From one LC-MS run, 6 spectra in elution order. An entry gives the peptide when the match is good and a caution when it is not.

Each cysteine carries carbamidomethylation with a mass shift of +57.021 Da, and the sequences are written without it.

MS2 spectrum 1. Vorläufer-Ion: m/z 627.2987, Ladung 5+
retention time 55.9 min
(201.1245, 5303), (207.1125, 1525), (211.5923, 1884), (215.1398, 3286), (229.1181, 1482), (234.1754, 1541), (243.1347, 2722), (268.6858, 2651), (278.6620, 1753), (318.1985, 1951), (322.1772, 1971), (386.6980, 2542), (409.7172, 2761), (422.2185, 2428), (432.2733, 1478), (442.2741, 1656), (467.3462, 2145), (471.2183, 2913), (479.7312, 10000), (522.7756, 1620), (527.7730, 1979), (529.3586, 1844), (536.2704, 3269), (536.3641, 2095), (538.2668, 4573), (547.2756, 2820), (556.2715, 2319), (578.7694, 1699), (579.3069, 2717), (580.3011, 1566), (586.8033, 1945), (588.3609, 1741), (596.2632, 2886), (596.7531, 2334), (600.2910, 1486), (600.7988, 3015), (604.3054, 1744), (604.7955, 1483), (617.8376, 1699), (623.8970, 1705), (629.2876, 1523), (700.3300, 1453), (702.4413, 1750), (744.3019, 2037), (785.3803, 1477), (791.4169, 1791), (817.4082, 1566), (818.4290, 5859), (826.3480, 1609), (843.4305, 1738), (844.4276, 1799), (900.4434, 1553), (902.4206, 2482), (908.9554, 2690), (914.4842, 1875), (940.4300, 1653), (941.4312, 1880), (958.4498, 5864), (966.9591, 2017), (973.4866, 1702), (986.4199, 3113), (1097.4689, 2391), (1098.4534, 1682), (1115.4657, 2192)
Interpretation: K(+4)TAHNSEADLEESFNEHELEPSS(ph)PK(+4)SK(+4) (prob. 95%)
Explained intensity: 54%; Order taken from the database: K1-T2, A3-H4, S13-F14, N15-E20, P21-S23, P24-K27
Assignments:
(201.1245, 5303) DL-CO internal, (207.1125, 1525) ?, (211.5923, 1884) ?, (215.1398, 3286) LE-CO internal, (229.1181, 1482) DL internal, (234.1754, 1541) b2+, (243.1347, 2722) LE internal, (268.6858, 2651) y5-H3PO4++, (278.6620, 1753) b5++, (318.1985, 1951) ?, (322.1772, 1971) b6++, (386.6980, 2542) b7++, (409.7172, 2761) y7++, (422.2185, 2428) b8++, (432.2733, 1478) ?, (442.2741, 1656) b4+, (467.3462, 2145) y4+, (471.2183, 2913) b9-NH3++, (479.7312, 10000) b9++, (522.7756, 1620) ?, (527.7730, 1979) ?, (529.3586, 1844) ?, (536.2704, 3269) b10++, (536.3641, 2095) y5-H3PO4+, (538.2668, 4573) ?, (547.2756, 2820) ?, (556.2715, 2319) ?, (578.7694, 1699) ?, (579.3069, 2717) ?, (580.3011, 1566) ?, (586.8033, 1945) ?, (588.3609, 1741) ?, (596.2632, 2886) ?, (596.7531, 2334) ?, (600.2910, 1486) ?, (600.7988, 3015) b11++, (604.3054, 1744) ?, (604.7955, 1483) ?, (617.8376, 1699) ?, (623.8970, 1705) precursor-NH3^5, (629.2876, 1523) ?, (700.3300, 1453) b13-NH3++, (702.4413, 1750) ?, (744.3019, 2037) ?, (785.3803, 1477) y13++, (791.4169, 1791) ?, (817.4082, 1566) ?, (818.4290, 5859) y7+, (826.3480, 1609) ?, (843.4305, 1738) b8+, (844.4276, 1799) b8+ isotope, (900.4434, 1553) ?, (902.4206, 2482) y15++, (908.9554, 2690) ?, (914.4842, 1875) ?, (940.4300, 1653) b9-H2O+, (941.4312, 1880) b9-NH3+, (958.4498, 5864) b9+, (966.9591, 2017) y16++, (973.4866, 1702) ?, (986.4199, 3113) ?, (1097.4689, 2391) ?, (1098.4534, 1682) ?, (1115.4657, 2192) ?

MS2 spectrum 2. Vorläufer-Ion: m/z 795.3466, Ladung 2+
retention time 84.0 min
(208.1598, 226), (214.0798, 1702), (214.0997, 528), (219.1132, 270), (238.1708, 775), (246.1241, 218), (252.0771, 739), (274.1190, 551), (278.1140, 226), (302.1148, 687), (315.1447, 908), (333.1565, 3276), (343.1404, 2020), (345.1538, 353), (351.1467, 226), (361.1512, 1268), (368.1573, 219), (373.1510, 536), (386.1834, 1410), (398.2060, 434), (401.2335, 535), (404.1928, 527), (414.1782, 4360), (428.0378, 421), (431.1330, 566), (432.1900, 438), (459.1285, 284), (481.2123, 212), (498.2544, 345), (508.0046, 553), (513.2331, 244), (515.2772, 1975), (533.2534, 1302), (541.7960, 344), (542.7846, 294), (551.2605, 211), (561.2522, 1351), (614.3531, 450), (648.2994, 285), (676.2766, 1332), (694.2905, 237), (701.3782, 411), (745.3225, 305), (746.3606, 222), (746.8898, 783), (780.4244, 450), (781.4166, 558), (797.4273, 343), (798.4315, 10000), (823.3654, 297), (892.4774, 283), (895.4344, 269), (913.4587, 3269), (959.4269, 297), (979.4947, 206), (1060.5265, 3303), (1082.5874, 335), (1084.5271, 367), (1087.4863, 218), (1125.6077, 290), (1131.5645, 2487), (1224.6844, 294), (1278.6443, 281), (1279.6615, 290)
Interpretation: SS(ph)GFAFDPSVNYSK(+4) (prob. 55%) / S(ph)SGFAFDPSVNYSK(+4) (prob. 40%)
Assignments for the leading candidate:
(208.1598, 226) ?, (214.0798, 1702) b3-H3PO4+, (214.0997, 528) ?, (219.1132, 270) FA internal, (238.1708, 775) y2+, (246.1241, 218) ?, (252.0771, 739) ?, (274.1190, 551) ?, (278.1140, 226) NY internal, (302.1148, 687) ?, (315.1447, 908) ?, (333.1565, 3276) ?, (343.1404, 2020) ?, (345.1538, 353) ?, (351.1467, 226) ?, (361.1512, 1268) b4-H3PO4+, (368.1573, 219) ?, (373.1510, 536) ?, (386.1834, 1410) ?, (398.2060, 434) PSVN internal, (401.2335, 535) y3+, (404.1928, 527) ?, (414.1782, 4360) ?, (428.0378, 421) ?, (431.1330, 566) a4+, (432.1900, 438) b5-H3PO4+, (459.1285, 284) b4+, (481.2123, 212) FAFD internal, (498.2544, 345) y4-NH3+, (508.0046, 553) ?, (513.2331, 244) ?, (515.2772, 1975) y4+, (533.2534, 1302) ?, (541.7960, 344) ?, (542.7846, 294) ?, (551.2605, 211) ?, (561.2522, 1351) ?, (614.3531, 450) ?, (648.2994, 285) PSVNYS internal, (676.2766, 1332) ?, (694.2905, 237) b7-H3PO4+, (701.3782, 411) y6+, (745.3225, 305) ?, (746.3606, 222) precursor-H3PO4++, (746.8898, 783) ?, (780.4244, 450) y7-H2O+, (781.4166, 558) ?, (797.4273, 343) ?, (798.4315, 10000) y7+, (823.3654, 297) ?, (892.4774, 283) ?, (895.4344, 269) ?, (913.4587, 3269) y8+, (959.4269, 297) ?, (979.4947, 206) ?, (1060.5265, 3303) y9+, (1082.5874, 335) ?, (1084.5271, 367) ?, (1087.4863, 218) ?, (1125.6077, 290) ?, (1131.5645, 2487) y10+, (1224.6844, 294) ?, (1278.6443, 281) y11+, (1279.6615, 290) ?

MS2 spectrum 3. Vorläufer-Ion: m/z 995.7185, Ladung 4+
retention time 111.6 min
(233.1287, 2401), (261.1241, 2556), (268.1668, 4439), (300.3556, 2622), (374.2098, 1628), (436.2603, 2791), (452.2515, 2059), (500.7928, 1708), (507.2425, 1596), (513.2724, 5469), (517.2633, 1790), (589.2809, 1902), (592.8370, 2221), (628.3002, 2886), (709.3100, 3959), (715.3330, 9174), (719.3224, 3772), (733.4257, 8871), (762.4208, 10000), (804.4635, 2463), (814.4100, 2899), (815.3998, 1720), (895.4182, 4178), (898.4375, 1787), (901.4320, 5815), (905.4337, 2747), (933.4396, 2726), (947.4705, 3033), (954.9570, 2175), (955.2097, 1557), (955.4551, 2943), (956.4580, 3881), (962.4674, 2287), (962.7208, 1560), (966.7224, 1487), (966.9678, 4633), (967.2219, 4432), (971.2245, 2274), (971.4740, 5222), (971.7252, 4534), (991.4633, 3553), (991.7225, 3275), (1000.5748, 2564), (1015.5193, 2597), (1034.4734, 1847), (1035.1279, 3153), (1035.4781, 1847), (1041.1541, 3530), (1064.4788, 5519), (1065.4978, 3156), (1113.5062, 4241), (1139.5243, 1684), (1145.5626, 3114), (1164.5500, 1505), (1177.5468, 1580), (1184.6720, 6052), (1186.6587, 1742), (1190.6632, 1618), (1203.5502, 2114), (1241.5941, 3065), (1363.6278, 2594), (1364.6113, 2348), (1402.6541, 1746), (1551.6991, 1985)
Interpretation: YPLGDGCSTLLADVLQTHNAAFQEHGAPSS(ph)PGTAPASR(+6) (prob. 70%) / YPLGDGCSTLLADVLQTHNAAFQEHGAPS(ph)SPGTAPASR(+6) (prob. 20%)
Assignments for the leading candidate:
(233.1287, 2401) a2+, (261.1241, 2556) b2+, (268.1668, 4439) y2+, (300.3556, 2622) ?, (374.2098, 1628) b3+, (436.2603, 2791) y4+, (452.2515, 2059) ?, (500.7928, 1708) ?, (507.2425, 1596) ?, (513.2724, 5469) ?, (517.2633, 1790) ?, (589.2809, 1902) ?, (592.8370, 2221) ?, (628.3002, 2886) ?, (709.3100, 3959) ?, (715.3330, 9174) ?, (719.3224, 3772) ?, (733.4257, 8871) ?, (762.4208, 10000) y8+, (804.4635, 2463) ?, (814.4100, 2899) ?, (815.3998, 1720) ?, (895.4182, 4178) ?, (898.4375, 1787) ?, (901.4320, 5815) ?, (905.4337, 2747) ?, (933.4396, 2726) ?, (947.4705, 3033) ?, (954.9570, 2175) y37++++, (955.2097, 1557) y37++++ isotope, (955.4551, 2943) y37++++ 2nd isotope, (956.4580, 3881) b27+++, (962.4674, 2287) b18-H2O++, (962.7208, 1560) ?, (966.7224, 1487) ?, (966.9678, 4633) ?, (967.2219, 4432) ?, (971.2245, 2274) precursor-H3PO4++++, (971.4740, 5222) b18++, (971.7252, 4534) ?, (991.4633, 3553) precursor-NH3++++, (991.7225, 3275) precursor-NH3++++ isotope, (1000.5748, 2564) ?, (1015.5193, 2597) y11-H3PO4+, (1034.4734, 1847) ?, (1035.1279, 3153) ?, (1035.4781, 1847) ?, (1041.1541, 3530) ?, (1064.4788, 5519) b10+, (1065.4978, 3156) ?, (1113.5062, 4241) y11+, (1139.5243, 1684) ?, (1145.5626, 3114) ?, (1164.5500, 1505) b22-NH3++, (1177.5468, 1580) b11+, (1184.6720, 6052) ?, (1186.6587, 1742) ?, (1190.6632, 1618) ?, (1203.5502, 2114) ?, (1241.5941, 3065) ?, (1363.6278, 2594) b13+, (1364.6113, 2348) ?, (1402.6541, 1746) ?, (1551.6991, 1985) ?

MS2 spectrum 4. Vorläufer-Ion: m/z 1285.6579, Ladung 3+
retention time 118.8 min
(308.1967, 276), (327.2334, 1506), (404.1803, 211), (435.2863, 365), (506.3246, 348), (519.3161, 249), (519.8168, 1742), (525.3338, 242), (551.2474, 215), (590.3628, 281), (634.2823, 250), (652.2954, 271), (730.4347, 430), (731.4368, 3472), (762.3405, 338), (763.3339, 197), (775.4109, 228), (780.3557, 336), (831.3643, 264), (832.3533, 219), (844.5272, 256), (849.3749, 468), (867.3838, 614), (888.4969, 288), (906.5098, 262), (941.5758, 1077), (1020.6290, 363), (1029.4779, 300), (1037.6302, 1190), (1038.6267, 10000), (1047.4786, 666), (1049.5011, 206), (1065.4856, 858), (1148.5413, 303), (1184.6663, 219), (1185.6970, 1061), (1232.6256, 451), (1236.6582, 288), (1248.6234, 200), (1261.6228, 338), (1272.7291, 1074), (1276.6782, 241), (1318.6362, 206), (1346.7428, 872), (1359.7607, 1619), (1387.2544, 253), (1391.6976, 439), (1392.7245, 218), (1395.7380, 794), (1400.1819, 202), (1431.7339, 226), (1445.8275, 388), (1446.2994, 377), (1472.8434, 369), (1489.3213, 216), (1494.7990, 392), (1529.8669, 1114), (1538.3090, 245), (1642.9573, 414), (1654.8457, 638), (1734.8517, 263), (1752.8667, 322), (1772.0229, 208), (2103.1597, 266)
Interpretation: FTSSQTQSPTPPK(+4)PPS(ph)PSFELGLSSFPPLPGAAGNLK(+4) (prob. 95%)
Explained intensity: 79%; Order taken from the database: F1-Q5, P9-T10, P11-K13, P14-S16, P17-E20, P30-A32, G34-K37
Assignments:
(308.1967, 276) PPL internal, (327.2334, 1506) PPK(+4) internal, (404.1803, 211) TSSQ internal, (435.2863, 365) y4+, (506.3246, 348) y5+, (519.3161, 249) ?, (519.8168, 1742) y11++, (525.3338, 242) PTPPK(+4) internal, (551.2474, 215) b5+, (590.3628, 281) ?, (634.2823, 250) b6-H2O+, (652.2954, 271) b6+, (730.4347, 430) ?, (731.4368, 3472) y8+, (762.3405, 338) b7-H2O+, (763.3339, 197) b7-NH3+, (775.4109, 228) ?, (780.3557, 336) b7+, (831.3643, 264) ?, (832.3533, 219) ?, (844.5272, 256) y9+, (849.3749, 468) b8-H2O+, (867.3838, 614) b8+, (888.4969, 288) ?, (906.5098, 262) ?, (941.5758, 1077) y10+, (1020.6290, 363) ?, (1029.4779, 300) ?, (1037.6302, 1190) ?, (1038.6267, 10000) y11+, (1047.4786, 666) b10-H2O+, (1049.5011, 206) ?, (1065.4856, 858) b10+, (1148.5413, 303) ?, (1184.6663, 219) ?, (1185.6970, 1061) y12+, (1232.6256, 451) y24++, (1236.6582, 288) ?, (1248.6234, 200) ?, (1261.6228, 338) ?, (1272.7291, 1074) y13+, (1276.6782, 241) ?, (1318.6362, 206) ?, (1346.7428, 872) y27-H3PO4++, (1359.7607, 1619) y14+, (1387.2544, 253) ?, (1391.6976, 439) ?, (1392.7245, 218) ?, (1395.7380, 794) y27++, (1400.1819, 202) b26-H2O++, (1431.7339, 226) ?, (1445.8275, 388) ?, (1446.2994, 377) ?, (1472.8434, 369) y15+, (1489.3213, 216) y30-H3PO4++, (1494.7990, 392) y29++, (1529.8669, 1114) y16+, (1538.3090, 245) y30++, (1642.9573, 414) y17+, (1654.8457, 638) b16-H3PO4+, (1734.8517, 263) ?, (1752.8667, 322) ?, (1772.0229, 208) ?, (2103.1597, 266) y21+

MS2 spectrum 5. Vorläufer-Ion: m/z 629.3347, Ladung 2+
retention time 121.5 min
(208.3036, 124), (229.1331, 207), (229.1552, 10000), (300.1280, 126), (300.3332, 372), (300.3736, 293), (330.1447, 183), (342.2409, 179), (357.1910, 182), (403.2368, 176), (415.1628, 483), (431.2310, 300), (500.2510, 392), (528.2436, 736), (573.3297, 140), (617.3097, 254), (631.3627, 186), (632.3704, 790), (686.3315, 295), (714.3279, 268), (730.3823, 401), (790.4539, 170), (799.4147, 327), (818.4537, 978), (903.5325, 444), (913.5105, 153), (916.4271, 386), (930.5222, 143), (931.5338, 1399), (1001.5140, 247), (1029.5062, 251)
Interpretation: K(+4)S(ph)PYGLWIPI (prob. 70%)
Assignments:
(208.3036, 124) ?, (229.1331, 207) ?, (229.1552, 10000) y2+, (300.1280, 126) b2+, (300.3332, 372) ?, (300.3736, 293) ?, (330.1447, 183) ?, (342.2409, 179) y3+, (357.1910, 182) GLW internal, (403.2368, 176) ?, (415.1628, 483) ?, (431.2310, 300) PYGL internal, (500.2510, 392) ?, (528.2436, 736) ?, (573.3297, 140) ?, (617.3097, 254) PYGLW internal, (631.3627, 186) ?, (632.3704, 790) b6-H3PO4+, (686.3315, 295) ?, (714.3279, 268) ?, (730.3823, 401) ?, (790.4539, 170) ?, (799.4147, 327) ?, (818.4537, 978) b7-H3PO4+, (903.5325, 444) ?, (913.5105, 153) ?, (916.4271, 386) b7+, (930.5222, 143) ?, (931.5338, 1399) b8-H3PO4+, (1001.5140, 247) a8+, (1029.5062, 251) b8+

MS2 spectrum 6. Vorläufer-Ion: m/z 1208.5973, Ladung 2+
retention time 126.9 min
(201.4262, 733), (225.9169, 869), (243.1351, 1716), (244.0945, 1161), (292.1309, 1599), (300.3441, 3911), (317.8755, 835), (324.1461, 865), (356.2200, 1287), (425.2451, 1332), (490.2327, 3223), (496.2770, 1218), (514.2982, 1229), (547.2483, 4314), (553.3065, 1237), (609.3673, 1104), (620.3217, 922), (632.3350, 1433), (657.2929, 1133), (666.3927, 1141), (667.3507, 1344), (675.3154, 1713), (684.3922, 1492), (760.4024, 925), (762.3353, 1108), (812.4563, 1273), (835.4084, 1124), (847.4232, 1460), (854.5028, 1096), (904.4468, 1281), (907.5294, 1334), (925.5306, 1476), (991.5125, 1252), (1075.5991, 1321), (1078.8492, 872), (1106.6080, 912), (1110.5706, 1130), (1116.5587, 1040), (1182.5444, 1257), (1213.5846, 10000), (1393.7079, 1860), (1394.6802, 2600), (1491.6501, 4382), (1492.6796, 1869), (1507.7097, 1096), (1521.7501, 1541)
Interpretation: LELASLGLGAPT(ph)PPSGLSQGPTSW (prob. 90%) / LELASLGLGAPTPPS(ph)GLSQGPTSW (prob. 5%)
Explained intensity: 52%; Order taken from the database: L1-E2, A4-G7, L8-G9, P11-T12, P13-L17, P21-T22, S23-W24
Assignments for the leading candidate:
(201.4262, 733) ?, (225.9169, 869) ?, (243.1351, 1716) b2+, (244.0945, 1161) ?, (292.1309, 1599) y2+, (300.3441, 3911) ?, (317.8755, 835) ?, (324.1461, 865) ?, (356.2200, 1287) b3+, (425.2451, 1332) ?, (490.2327, 3223) y4+, (496.2770, 1218) b5-H2O+, (514.2982, 1229) ?, (547.2483, 4314) y5+, (553.3065, 1237) ?, (609.3673, 1104) b6-H2O+, (620.3217, 922) ?, (632.3350, 1433) ?, (657.2929, 1133) y6-H2O+, (666.3927, 1141) b7-H2O+, (667.3507, 1344) ?, (675.3154, 1713) y6+, (684.3922, 1492) b7+, (760.4024, 925) ?, (762.3353, 1108) y7+, (812.4563, 1273) ?, (835.4084, 1124) ?, (847.4232, 1460) ?, (854.5028, 1096) b9+, (904.4468, 1281) ?, (907.5294, 1334) b10-H2O+, (925.5306, 1476) b10+, (991.5125, 1252) ?, (1075.5991, 1321) ?, (1078.8492, 872) ?, (1106.6080, 912) ?, (1110.5706, 1130) ?, (1116.5587, 1040) ?, (1182.5444, 1257) ?, (1213.5846, 10000) y12+, (1393.7079, 1860) ?, (1394.6802, 2600) ?, (1491.6501, 4382) y14+, (1492.6796, 1869) ?, (1507.7097, 1096) ?, (1521.7501, 1541) y16-H3PO4+

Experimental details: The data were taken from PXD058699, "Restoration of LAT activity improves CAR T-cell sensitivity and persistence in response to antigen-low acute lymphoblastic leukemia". The sample was obtained from Homo sapiens. Recorded for this sample: strain: Jurkat (CD22BBz CAR clone) co-incubated with NALM6; material: cells; time: 15 min co-incubation; extract: phosphopeptides (TiO2 and Fe-NTA enrichment); fraction: high pH fraction 11. Digest: trypsin. Instrument used: Q Exactive HF-X. Fragmentation used: HCD.